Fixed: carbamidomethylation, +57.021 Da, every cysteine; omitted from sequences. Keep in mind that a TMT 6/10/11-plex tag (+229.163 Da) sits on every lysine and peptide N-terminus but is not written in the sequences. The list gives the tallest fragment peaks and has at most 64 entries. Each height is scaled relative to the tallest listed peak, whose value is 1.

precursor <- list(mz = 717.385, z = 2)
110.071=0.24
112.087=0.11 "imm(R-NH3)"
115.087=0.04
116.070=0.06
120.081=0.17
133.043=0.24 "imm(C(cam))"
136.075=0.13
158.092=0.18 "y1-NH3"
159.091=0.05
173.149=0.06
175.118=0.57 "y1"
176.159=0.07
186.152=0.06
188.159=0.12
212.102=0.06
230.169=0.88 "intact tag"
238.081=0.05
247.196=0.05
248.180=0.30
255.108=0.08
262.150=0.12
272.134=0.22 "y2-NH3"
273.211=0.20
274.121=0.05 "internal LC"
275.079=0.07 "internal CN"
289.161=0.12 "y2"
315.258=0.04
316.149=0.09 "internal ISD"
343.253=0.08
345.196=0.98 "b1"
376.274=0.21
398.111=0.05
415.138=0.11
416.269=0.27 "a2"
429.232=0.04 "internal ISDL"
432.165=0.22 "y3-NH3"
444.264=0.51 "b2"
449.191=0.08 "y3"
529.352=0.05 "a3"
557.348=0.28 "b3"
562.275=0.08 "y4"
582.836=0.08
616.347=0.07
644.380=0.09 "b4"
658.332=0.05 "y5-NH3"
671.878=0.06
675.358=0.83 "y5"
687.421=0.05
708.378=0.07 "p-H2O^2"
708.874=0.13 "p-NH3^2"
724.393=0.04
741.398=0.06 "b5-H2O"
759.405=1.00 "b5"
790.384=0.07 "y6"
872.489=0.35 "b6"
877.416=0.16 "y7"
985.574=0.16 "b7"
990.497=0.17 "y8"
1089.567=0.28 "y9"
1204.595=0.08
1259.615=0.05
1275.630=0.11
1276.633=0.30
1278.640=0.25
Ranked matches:
1. DVISDLLCNR [99%]
Chemical formula: C57[13C]4H105N16[15N]O20S
Calculated monoisotopic mass: 1432.7547 Da
Matched intensity: 71%
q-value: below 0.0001
Source protein: DNA polymerase delta catalytic subunit (Pold1, P52431)
Species: Mus musculus
Neutral mass: 1432.755 Da
Order not shown by the fragments: none

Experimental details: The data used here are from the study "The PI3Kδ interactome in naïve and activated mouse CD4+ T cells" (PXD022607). Taxonomy: Mus musculus. The sample: material: CD4+ T cell blasts; extract: streptavidin affinity purification; mixed: p110δ-AviTag vs control pull-down, unstimulated vs TCR-stimulated. The sample was digested using trypsin. Instrument: Q Exactive Plus (fragmentation by HCD).